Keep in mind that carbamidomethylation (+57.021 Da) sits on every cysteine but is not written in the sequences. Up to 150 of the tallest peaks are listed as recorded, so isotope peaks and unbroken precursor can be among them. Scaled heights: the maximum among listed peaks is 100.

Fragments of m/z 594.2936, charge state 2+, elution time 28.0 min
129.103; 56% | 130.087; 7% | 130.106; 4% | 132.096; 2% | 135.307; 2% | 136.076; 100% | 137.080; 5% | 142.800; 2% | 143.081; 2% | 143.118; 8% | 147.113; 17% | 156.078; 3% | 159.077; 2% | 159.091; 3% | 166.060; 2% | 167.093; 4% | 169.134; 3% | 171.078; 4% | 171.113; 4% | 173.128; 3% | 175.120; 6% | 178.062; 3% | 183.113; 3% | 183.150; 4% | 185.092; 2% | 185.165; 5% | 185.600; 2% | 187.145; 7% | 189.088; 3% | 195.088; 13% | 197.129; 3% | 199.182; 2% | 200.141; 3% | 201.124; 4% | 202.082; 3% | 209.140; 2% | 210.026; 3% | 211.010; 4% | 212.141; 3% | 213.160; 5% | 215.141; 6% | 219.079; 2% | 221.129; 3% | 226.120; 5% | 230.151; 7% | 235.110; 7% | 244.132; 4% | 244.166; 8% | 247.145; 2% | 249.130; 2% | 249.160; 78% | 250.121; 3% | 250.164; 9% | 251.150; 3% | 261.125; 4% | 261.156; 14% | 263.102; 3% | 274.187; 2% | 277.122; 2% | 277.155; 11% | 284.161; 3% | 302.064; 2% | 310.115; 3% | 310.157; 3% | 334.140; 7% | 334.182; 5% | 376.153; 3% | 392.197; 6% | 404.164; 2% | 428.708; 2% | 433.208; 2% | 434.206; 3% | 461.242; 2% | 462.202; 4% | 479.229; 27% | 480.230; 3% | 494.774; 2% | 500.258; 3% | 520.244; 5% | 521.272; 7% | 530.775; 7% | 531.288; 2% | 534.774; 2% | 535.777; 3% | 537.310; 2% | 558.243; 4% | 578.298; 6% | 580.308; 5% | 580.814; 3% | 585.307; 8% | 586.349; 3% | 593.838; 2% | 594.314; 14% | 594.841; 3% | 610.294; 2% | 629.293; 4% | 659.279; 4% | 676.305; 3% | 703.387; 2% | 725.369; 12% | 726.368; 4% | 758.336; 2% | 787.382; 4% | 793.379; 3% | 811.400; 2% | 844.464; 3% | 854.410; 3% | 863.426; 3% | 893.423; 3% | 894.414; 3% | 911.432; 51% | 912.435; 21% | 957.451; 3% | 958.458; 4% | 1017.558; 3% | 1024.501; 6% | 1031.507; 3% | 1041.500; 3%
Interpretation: YIGEFVSMNK
Certainty: 99%
Runners-up: n/a
Mods: none
Precursor mass error: +2.9 ppm
Explained intensity: 59%
Bonds covered: 8 of 9
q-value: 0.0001
Residues whose order the peaks leave open: Y1-I2
Peak annotations: 129.103 y1-H2O; 130.087 y1-NH3; 130.106 y1-H2O 13C; 136.076 Y immonium; 137.080 Y immonium 13C; 143.118 IG-CO internal; 147.113 y1; 171.113 IG internal; 219.079 SM internal; 244.132 y2-NH3; 247.145 FV internal; 249.160 a2; 250.164 a2 13C; 261.156 y2; 277.155 b2; 334.140 GEF internal; 392.197 y3; 433.208 GEFV internal; 462.202 y4-NH3; 479.229 y4; 480.230 y4 13C; 578.298 y5; 610.294 b5; 725.369 y6; 726.368 y6 13C; 854.410 y7; 893.423 y8-H2O; 911.432 y8; 912.435 y8 13C

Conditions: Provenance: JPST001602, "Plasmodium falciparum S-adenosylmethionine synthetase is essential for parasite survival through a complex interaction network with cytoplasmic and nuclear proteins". Sample conditions: organism: Plasmodium falciparum; strain: NF54; extract: streptavidin pull-down of biotinylated proteins; method: nanoLC-MS/MS Orbitrap Exploris 480 DDA positive mode. Protease for the digest: trypsin. Fragmentation type: HCD.